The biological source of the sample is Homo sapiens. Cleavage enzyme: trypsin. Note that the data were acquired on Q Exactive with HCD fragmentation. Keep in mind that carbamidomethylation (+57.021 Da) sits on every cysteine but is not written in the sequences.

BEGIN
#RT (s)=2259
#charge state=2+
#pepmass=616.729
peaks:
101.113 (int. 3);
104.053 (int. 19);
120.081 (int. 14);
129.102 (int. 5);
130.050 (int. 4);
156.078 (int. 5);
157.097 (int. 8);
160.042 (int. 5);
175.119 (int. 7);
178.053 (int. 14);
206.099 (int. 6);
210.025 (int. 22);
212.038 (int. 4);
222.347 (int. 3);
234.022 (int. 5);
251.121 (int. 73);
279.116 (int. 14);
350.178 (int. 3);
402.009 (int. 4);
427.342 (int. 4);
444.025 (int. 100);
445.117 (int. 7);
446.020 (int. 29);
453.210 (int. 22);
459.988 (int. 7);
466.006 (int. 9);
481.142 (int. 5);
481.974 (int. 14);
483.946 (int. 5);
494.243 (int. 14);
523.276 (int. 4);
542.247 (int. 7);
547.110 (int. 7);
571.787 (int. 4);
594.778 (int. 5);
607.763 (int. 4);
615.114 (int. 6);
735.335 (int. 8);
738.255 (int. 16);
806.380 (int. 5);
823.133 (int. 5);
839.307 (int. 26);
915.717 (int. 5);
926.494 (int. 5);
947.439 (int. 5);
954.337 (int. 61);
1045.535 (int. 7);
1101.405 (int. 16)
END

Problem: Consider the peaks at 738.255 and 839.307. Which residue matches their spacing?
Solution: Taking the difference yields 101.052, in agreement with threonine (T), residue mass 101.048.

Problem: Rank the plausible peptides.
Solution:
- MFDTCNCER [0.99]

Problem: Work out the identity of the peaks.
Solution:
| m/z | ion |
|---|---|
| 251.121 | a2 |
| 954.337 | y7 |
| 839.307 | y6 |
| 104.053 | immonium M |
| 1101.405 | y8 |
| 738.255 | y5 |
| 279.116 | b2 |
| 120.081 | immonium F |
| 175.119 | y1 |

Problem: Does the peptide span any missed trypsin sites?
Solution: No site was missed.

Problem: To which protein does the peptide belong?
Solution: Mucin-5AC (MUC5AC, P98088), residues 658 to 666 (other genes whose proteins hold it: 1).

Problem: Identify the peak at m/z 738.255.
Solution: The ion observed at m/z 738.255 is y5. It represents the last 5 residues (CNCER), charge 1+.